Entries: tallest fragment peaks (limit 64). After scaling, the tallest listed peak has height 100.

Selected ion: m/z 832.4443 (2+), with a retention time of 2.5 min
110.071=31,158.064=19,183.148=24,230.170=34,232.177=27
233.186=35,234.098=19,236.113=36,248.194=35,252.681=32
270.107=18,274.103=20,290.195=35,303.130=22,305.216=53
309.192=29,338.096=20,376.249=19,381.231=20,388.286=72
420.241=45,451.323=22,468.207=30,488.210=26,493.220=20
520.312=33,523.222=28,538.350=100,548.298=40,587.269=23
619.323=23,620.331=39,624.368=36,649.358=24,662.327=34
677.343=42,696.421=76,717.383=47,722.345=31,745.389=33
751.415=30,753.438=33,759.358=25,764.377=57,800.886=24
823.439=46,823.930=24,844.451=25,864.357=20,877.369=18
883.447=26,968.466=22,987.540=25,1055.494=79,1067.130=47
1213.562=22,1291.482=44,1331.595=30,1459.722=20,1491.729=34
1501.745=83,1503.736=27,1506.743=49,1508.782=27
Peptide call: (tmtpro)-DQESFGSASK(tmtpro) [secure]
Monoisotopic mass: 1662.8710 Da | Matched intensity: 34% | Cleavages seen: 9 of 9 | Residues whose order the peaks leave open: none
Marked peaks: 303.13 is int(GSAS); 305.22 is tag ion; 420.24 is b1; 451.32 is y1; 520.31 is a2; 538.35 is y2; 548.30 is b2; 677.34 is b3; 696.42 is y4; 753.44 is y5; 764.38 is b4; 823.44 is parent-H2O^2; 823.93 is parent-NH3^2; 968.47 is b6; 987.54 is y7; 1055.49 is b7; 1213.56 is b9

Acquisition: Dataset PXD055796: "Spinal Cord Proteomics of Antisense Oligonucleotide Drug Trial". Sample organism: Homo sapiens. Recorded for this sample: run type: fraction series; material: spinal cord tissue; extract: high-pH reversed-phase peptide fraction; fraction: 62. Peptides were generated by digestion with trypsin. Fragmentation: HCD; instrument: Orbitrap Astral.